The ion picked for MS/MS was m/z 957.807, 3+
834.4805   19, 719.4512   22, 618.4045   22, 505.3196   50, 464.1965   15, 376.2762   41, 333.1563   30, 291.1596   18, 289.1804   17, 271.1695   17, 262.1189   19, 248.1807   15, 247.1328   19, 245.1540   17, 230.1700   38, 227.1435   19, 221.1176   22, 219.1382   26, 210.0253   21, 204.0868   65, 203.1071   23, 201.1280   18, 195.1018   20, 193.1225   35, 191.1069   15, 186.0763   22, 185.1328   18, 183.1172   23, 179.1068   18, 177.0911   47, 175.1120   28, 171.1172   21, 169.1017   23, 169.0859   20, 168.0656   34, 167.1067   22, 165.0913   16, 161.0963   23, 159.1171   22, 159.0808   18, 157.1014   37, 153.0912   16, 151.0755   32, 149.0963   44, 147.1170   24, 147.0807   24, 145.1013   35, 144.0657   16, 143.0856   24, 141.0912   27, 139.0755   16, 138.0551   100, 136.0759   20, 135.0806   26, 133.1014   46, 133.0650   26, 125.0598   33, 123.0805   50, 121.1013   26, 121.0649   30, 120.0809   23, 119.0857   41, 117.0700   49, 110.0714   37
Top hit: NFAMIGLGC[Carbamidomethyl]GEGGEVVVTDMDTIEK[TMT6plex] (prob. 90%)
PTMs: carbamidomethylation on C9 and a TMT 6/10/11-plex tag on K25; Elemental formula: C119[13C]4H200N29[15N]O42S3; Share of listed intensity explained: 16%; Bond coverage: 8 of 24; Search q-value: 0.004; Measured neutral mass: 2870.399 Da
Fragment annotation:
ion	m/z
imm. F	120.0809
cleaved tag	230.1700
b2	262.1189
b3	333.1563
y1	376.2762
b4	464.1965
y2	505.3196
y3	618.4045
y4	719.4512
y5	834.4805

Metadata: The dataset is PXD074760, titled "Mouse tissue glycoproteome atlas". Sample origin: Mus musculus. Sample details: strain: C57BL/6N; material: small intestine; extract: glycopeptide enriched (ZIC-HILIC); sex: 5 male and 5 female mice plus pooled reference in one TMT set. Proteins were cut into peptides with trypsin. The mass spectrometer used was Orbitrap Exploris 240, with HCD as the fragmentation method.